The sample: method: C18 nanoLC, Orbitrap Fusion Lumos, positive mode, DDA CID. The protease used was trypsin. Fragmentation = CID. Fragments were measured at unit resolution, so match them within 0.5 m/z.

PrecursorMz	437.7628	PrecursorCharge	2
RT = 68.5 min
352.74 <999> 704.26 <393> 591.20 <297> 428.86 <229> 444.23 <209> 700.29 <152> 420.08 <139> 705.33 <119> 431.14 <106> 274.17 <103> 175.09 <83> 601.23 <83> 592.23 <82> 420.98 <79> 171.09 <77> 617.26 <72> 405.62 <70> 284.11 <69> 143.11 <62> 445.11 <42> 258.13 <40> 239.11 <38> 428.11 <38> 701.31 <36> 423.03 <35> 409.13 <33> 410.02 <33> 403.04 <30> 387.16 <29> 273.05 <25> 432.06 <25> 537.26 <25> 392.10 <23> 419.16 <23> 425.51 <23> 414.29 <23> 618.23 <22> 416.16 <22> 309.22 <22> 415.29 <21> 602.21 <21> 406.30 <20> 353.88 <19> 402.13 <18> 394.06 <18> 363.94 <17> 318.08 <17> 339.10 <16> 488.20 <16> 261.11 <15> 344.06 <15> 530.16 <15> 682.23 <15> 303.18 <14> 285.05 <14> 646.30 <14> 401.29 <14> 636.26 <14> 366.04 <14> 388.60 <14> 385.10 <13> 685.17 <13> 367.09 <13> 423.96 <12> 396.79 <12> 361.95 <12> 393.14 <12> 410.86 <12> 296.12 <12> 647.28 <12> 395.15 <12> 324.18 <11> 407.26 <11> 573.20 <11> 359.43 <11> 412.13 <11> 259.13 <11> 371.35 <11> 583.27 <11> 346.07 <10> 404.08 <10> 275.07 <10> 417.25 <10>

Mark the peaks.
175.09: y1; 274.17: y2; 387.16: y3; 444.23: y4; 591.20: y5; 704.26: y6; 352.74: y6 2+; 409.13: y7 2+; 171.09: b2; 284.11: b3; 431.14: b4; 601.23: b6; 700.29: b7; 143.11: a2; 428.86: p-H2O 2+; 432.06: b4 iso1; 445.11: y4 iso1; 592.23: y5 iso1; 602.21: b6 iso1; 701.31: b7 iso1; 705.33: y6 iso1

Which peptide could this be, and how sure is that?
GILM[+15.9949]GLVR
Confidence: confident

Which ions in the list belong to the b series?
b2, b3, b4, b6 and b7.